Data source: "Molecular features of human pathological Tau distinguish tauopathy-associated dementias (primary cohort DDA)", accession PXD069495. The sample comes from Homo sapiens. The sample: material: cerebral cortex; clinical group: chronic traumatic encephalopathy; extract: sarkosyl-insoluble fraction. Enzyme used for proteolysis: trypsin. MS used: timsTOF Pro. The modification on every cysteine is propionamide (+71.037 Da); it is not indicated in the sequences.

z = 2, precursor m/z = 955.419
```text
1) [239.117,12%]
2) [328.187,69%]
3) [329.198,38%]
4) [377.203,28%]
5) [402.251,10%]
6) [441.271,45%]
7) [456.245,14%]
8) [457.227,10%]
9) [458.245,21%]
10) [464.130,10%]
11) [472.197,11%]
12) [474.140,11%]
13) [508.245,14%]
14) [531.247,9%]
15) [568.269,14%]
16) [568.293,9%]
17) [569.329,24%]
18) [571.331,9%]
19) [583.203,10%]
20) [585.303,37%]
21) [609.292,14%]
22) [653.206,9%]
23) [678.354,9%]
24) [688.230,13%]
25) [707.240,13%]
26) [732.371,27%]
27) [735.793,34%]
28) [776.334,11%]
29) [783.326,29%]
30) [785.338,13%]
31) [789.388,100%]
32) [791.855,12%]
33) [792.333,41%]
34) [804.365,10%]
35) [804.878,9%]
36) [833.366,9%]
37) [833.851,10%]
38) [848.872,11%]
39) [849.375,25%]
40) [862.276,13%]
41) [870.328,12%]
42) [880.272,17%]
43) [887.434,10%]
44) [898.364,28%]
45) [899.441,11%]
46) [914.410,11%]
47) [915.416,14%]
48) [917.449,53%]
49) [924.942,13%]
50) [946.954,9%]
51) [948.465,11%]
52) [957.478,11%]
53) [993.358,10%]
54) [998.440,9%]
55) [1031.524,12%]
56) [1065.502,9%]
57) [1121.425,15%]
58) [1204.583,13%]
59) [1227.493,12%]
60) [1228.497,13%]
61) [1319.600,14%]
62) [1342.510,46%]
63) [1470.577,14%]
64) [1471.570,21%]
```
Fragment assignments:
585.303 → y5
732.371 → y6
789.388 → y7
917.449 → y8
1204.583 → y10
1319.600 → y11
880.272 → b7
993.358 → b8
1121.425 → b9
568.269 → y5-NH3
899.441 → y8-H2O
688.230 → b6-H2O
862.276 → b7-H2O
464.130 → int. CDC
Peptide: EAESCDCLQGFQLTHS
Certainty: high
Lower-ranked matches: -
PTMs: only the fixed ones
Calculated monoisotopic mass: 1908.7982 Da
Share of listed intensity explained: 29%
Bond coverage: 7 of 15
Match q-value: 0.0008
Peptide ends: one end was not made by the enzyme
Stretches of unproven order: E1-C5, Q12-S16